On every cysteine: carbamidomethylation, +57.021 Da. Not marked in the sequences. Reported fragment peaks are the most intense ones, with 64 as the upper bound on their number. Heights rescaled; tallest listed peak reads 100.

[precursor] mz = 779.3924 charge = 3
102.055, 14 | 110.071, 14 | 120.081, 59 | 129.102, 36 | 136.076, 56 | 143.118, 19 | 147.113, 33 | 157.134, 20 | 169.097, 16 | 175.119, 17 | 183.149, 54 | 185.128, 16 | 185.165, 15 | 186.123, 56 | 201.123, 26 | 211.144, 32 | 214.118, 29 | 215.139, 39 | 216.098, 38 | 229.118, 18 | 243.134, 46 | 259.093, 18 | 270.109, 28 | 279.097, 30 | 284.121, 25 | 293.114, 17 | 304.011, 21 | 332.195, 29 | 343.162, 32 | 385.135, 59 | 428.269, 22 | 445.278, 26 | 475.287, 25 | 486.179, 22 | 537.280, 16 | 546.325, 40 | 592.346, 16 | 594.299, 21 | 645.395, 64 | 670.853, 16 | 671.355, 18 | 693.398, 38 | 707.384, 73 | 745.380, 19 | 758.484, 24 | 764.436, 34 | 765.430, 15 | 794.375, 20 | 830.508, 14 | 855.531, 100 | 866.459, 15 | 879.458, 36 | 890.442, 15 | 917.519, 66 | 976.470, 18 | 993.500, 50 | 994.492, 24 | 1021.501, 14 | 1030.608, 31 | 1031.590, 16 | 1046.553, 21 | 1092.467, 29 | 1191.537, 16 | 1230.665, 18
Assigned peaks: 147.11 -> y1, 475.29 -> y5, 546.33 -> y6, 645.40 -> y7, 758.48 -> y8, 855.53 -> y9, 428.27 -> y9²⁺, 670.85 -> y14²⁺, 243.13 -> b2, 129.10 -> y1-H2O, 201.12 -> y4-NH3²⁺, 102.06 -> a1, 215.14 -> a2, 216.10 -> int(AGS), 270.11 -> int(PGD), 385.14 -> int(PGDD), 120.08 -> imm. F, 136.08 -> imm. Y, 671.36 -> y14²⁺ isotope
Sequences that fit:
1. ELLSQYDFPGDDTPIVAGSALK (0.90)
Formula: C105H162N24O36
Theoretical neutral mass: 2335.1584 Da
Explained intensity: 39%
Protein match: Elongation factor Tu (tuf, A0AAI8QHM7)
Position in protein: 156-177
Measured neutral mass: 2335.155 Da
Residues the ladder does not order: E1-L2, L3-F8, P9-T13, G18-L21

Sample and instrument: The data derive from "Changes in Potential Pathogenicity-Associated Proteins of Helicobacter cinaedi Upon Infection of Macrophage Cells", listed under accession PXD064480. The sample analysed here came from Helicobacter cinaedi CCUG 18818 = ATCC BAA-847. Proteome of Helicobacter cinaedi strain BAA-847 was profiled under standard culture conditions and after 24 h infection of M1-type macrophages derived from donor blood, to find proteins linked to pathogenicity and foam cell formation. The protease here was trypsin. Instrument = Q Exactive HF.